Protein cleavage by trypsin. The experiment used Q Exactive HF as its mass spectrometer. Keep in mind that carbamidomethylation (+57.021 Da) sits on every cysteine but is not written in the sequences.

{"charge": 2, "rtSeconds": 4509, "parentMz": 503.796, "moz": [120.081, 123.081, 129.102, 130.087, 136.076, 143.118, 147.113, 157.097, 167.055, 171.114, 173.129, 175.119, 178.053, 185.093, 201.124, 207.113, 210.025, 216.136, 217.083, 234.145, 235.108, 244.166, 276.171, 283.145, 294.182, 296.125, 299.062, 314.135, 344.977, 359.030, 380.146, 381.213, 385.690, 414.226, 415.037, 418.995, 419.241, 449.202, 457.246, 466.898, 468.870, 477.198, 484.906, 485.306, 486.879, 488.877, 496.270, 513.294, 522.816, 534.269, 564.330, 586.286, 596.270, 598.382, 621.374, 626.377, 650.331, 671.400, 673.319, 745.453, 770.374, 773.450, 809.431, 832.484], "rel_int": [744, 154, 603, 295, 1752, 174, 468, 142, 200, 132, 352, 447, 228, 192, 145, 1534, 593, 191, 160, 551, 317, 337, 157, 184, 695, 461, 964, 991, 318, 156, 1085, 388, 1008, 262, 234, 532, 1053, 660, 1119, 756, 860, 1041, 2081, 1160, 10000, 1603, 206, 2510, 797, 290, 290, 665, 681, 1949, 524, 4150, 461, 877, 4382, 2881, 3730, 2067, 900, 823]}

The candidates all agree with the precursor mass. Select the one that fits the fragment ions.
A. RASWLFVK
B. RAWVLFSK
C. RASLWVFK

Answer: B

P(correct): 98%
Explained peaks: y1 at 147.113, y2 at 234.145, y3 at 381.213, b3 at 414.226, b4 at 513.294, b5 at 626.377, b6 at 773.450, y1-H2O at 129.102, y1-NH3 at 130.087, y2-H2O at 216.136, b4-NH3 at 496.270, a5 at 598.382, a6 at 745.453, imm(F) at 120.081